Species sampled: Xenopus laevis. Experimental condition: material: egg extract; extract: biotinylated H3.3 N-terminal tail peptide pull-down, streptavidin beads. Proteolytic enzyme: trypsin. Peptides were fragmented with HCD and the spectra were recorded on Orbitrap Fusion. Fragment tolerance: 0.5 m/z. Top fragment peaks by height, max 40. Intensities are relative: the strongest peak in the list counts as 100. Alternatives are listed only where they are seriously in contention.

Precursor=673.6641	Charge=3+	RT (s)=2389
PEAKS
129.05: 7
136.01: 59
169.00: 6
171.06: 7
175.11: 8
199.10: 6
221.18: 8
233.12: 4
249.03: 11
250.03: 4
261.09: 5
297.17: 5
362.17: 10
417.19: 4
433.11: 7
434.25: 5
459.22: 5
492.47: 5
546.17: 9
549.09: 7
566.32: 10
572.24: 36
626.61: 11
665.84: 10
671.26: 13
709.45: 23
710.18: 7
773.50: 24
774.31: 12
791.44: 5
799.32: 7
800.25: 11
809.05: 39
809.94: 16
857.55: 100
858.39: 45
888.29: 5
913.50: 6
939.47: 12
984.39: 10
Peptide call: AAYPAQSSSLRPEDELER (almost certain, 99%)
Mods: none
Theoretical neutral mass: 2017.9705 Da
Error: -0.0 ppm
Protein match: LIM domain containing preferred translocation partner in lipoma L homeolog isoform X1 (lpp.L, A0A1L8GA84)
Protein's organism: Xenopus laevis
Stretches of unproven order: S8-D14, L16-E17
Fragment matches:
  136.01 immonium Y
  175.11 y1
  417.19 y3
  546.17 y4
  572.24 y15^3
  626.61 y16^3
  665.84 y11^2
  709.45 y12^2
  773.50 y13^2
  800.25 y14-H2O^2 or y14-NH3^2
  809.05 y14^2
  857.55 y15^2